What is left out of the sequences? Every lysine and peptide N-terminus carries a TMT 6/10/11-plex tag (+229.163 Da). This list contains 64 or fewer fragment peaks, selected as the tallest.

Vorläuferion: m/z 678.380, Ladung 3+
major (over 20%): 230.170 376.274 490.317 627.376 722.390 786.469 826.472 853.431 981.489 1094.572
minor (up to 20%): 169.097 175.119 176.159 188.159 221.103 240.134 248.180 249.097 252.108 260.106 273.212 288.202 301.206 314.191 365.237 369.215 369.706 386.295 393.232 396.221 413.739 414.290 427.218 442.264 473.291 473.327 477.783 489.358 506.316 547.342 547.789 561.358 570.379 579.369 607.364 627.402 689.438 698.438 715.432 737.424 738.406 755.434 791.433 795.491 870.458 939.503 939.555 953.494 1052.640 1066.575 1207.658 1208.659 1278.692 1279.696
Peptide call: YLTDMQLLAQHNK
Posterior probability: 99%
Chemical formula: C85[13C]8H151N21[15N]2O25S
Calculated monoisotopic mass: 2032.1181 Da
Matched intensity: 75%
Backbone bonds with an ion: 12 of 12
Source protein: Transcription factor Adf-1 (Adf1, P05552)
Observed mass: 2032.118 Da
Residues whose order the peaks leave open: none
Assignments: 376.274: y1+, 490.317: y2+, 627.376: y3+, 314.191: y3++, 755.434: y4+, 826.472: y5+, 413.739: y5++, 939.555: y6+, 1052.640: y7+, 393.232: b1+, 506.316: b2+, 607.364: b3+, 722.390: b4+, 853.431: b5+, 981.489: b6+, 1094.572: b7+, 1207.658: b8+, 1278.692: b9+, 473.291: y2-NH3+, 737.424: y4-H2O+, 738.406: y4-NH3+, 369.706: y4-NH3++, 365.237: a1+, 579.369: a3+, 953.494: a6+, 1066.575: a7+, 252.108: int HN, 260.106: int MQ, 230.170: tag ion, 1208.659: b8+ isotope, 1279.696: b9+ isotope

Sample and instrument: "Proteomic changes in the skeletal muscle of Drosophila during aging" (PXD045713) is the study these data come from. The sample material stems from Drosophila melanogaster. Conditions of this sample: run type: fraction series; strain: w1118; material: thorax (skeletal muscle), male; mixed conditions: age 1 week and 8 weeks; fraction: 4. For digestion, trypsin was used. The peptide ions were fragmented by HCD; the mass spectrometer was Orbitrap Fusion.